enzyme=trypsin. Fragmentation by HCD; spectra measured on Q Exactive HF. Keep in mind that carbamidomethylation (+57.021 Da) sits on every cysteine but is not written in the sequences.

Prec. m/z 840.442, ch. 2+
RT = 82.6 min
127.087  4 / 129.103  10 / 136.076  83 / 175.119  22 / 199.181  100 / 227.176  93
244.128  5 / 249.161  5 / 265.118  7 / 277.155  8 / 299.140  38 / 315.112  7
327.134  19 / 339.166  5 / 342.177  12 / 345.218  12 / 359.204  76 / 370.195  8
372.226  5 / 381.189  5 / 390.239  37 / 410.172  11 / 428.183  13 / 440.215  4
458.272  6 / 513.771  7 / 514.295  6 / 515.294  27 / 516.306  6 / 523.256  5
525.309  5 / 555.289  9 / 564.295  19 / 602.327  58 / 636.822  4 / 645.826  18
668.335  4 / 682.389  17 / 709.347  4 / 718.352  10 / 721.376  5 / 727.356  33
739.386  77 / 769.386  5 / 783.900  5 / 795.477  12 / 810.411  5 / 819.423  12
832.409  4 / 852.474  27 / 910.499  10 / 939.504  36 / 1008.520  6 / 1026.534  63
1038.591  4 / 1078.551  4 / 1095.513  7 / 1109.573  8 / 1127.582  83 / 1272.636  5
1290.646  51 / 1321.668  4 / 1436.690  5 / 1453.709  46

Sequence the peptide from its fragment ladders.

Precursor at m/z 840.442 and 2+, hence neutral mass 1678.869 Da.

y ladder, read from the C-terminal end, beginning with water plus a proton (19.018):
y1 175.119: +156.101 = R
y3 359.204: +184.085 = possibly P + S (order not shown)
y4 458.272: +99.068 = V
y5 515.294: +57.022 = G
y6 602.327: +87.033 = S
y7 739.386: +137.059 = H
y8 852.474: +113.088 = L/I
y9 939.504: +87.030 = S
y10 1026.534: +87.030 = S
y11 1127.582: +101.048 = T
y12 1290.646: +163.064 = Y
y13 1453.709: +163.063 = Y
Taking the last y ion from MH+ leaves 226.17 = maybe L/I + L/I

b fragments, read from the N-terminus, starting with one proton (1.007):
b2 227.176: +226.169 = maybe L/I + L/I
b3 390.239: +163.063 = Y
b? 1078.551: +688.312 = residues not identified by this step

Result: {226.169}YYTSSLHSGV{184.085}R, incomplete where a mass is shown. L = Leu or Ile.

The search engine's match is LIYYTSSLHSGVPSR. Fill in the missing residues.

226.169 Da is LI, whose residues add up to 226.168.
184.085 Da is PS, whose residues add up to 184.085.
Peptide mass: 1678.868 Da (calculated).

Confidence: 0.99
Peak assignments: y1 175.12 | y3 359.20 | y4 458.27 | y5 515.29 | y6 602.33 | y7 739.39 | y7²⁺ 370.20 | y8 852.47 | y9 939.50 | y10 1026.53 | y10²⁺ 513.77 | y11 1127.58 | y11²⁺ 564.30 | y12 1290.65 | y12²⁺ 645.83 | y13 1453.71 | y13²⁺ 727.36 | y14²⁺ 783.90 | b2 227.18 | b3 390.24 | b9 1078.55 | y3-NH3 342.18 | y7-H2O 721.38 | y10-H2O 1008.52 | y11-H2O 1109.57 | y11-H2O²⁺ 555.29 | y12-H2O 1272.64 | y12-H2O²⁺ 636.82 | y13-NH3 1436.69 | y13-H2O²⁺ 718.35 | b3-H2O 372.23 | b7-H2O 810.41 | a2 199.18 | int(SGV) 244.13 | int(IY-CO) 249.16 | int(YT) 265.12 | int(IY) 277.16 | int(YY-CO) 299.14 | int(YY) 327.13 | int(HSGV) 381.19 | int(YYT-H2O) 410.17 | int(YYT) 428.18 | int(IYY) 440.22 | Y immonium 136.08